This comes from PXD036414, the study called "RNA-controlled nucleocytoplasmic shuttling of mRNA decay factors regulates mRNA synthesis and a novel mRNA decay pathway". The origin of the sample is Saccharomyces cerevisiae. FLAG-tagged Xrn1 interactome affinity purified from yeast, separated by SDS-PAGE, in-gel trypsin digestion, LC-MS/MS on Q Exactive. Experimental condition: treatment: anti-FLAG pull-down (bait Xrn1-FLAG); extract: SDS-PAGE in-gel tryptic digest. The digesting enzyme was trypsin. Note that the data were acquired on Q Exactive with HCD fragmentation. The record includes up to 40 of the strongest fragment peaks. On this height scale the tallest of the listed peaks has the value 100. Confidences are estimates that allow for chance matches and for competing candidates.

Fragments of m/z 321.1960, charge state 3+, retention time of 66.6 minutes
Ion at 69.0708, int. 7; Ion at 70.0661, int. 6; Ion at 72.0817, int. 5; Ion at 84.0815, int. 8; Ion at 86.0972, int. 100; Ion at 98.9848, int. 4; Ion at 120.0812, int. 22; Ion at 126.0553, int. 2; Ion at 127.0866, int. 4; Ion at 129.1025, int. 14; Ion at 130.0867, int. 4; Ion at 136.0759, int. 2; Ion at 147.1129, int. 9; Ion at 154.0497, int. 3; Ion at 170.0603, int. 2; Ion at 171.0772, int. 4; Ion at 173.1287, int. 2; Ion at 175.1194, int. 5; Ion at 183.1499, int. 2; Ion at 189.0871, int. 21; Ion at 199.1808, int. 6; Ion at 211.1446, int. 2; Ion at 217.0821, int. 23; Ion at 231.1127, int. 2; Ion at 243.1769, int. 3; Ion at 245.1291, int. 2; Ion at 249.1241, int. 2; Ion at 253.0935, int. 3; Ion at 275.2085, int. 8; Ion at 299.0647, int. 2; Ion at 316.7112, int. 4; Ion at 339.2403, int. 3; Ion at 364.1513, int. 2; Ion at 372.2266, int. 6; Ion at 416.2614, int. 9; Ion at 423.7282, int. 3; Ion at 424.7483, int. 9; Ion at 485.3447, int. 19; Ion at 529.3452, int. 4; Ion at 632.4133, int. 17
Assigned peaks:
imm P	70.0661
imm K-NH3	84.0815
imm L/I	86.0972
imm F	120.0812
y1-H2O	129.1025
y1-NH3	130.0867
y1	147.1129
a2	173.1287
int(PI-CO)	183.1499
int(SE-CO)	189.0871
int(PI)	211.1446
int(SE)	217.0821
y4++	243.1769
int(FP)	245.1291
y2	275.2085
y5++	316.7112
int(PIK)	339.2403
int(SEF)	364.1513
y6-H2O++	372.2266
y7++	424.7483
y4	485.3447
y5	632.4133
Proposed peptides: {"ISEFPIKK": "confident, 99%"}
Mods: none
Intensity explained: 81%
Protein's organism: Saccharomyces cerevisiae
Observed mass: 960.566 Da